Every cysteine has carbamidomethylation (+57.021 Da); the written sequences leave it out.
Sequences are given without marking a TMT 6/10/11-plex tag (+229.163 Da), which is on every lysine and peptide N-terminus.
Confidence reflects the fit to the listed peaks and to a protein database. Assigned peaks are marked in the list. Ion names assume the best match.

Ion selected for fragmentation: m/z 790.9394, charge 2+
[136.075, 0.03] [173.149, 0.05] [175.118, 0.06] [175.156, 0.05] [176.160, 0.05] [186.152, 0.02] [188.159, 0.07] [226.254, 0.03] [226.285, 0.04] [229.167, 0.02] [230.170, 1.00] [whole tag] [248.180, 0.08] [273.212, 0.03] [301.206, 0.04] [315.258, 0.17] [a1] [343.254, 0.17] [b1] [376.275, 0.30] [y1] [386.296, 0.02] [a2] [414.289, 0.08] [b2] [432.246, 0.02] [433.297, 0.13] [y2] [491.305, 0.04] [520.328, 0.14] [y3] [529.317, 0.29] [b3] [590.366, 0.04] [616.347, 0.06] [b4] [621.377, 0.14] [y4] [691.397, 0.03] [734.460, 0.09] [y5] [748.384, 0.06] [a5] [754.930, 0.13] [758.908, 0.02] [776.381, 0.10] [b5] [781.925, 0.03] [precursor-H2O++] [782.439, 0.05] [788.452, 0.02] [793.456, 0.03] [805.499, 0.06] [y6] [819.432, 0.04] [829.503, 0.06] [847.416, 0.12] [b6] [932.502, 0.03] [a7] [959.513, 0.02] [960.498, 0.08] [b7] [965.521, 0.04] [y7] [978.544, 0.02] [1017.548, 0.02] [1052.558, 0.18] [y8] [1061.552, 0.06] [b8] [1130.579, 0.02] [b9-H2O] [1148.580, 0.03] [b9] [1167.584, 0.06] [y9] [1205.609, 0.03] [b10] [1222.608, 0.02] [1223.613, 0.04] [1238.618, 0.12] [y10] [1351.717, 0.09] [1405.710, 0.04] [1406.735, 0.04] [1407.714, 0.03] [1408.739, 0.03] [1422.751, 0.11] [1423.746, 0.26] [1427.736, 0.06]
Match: IADSCALTSGK (prob. 0.99)
Mods: only the fixed ones | Elemental formula: C61[13C]8H119N15[15N]2O22S | Calculated mass: 1579.8645 Da | Share of listed intensity explained: 66% | Bonds covered: 10 of 10 | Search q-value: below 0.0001 | Residues whose order the peaks leave open: none

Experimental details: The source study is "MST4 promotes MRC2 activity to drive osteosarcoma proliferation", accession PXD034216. The sample originates from Homo sapiens. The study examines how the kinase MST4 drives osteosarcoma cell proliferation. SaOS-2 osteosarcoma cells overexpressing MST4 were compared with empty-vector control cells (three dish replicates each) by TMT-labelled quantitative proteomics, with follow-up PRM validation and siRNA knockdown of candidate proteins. Recorded for this sample: strain: SaOS-2; material: osteosarcoma cells; tmt mix: MST4 overexpression and empty vector control, three replicates each. For digestion, trypsin was used. Acquisition: HCD on Orbitrap Fusion.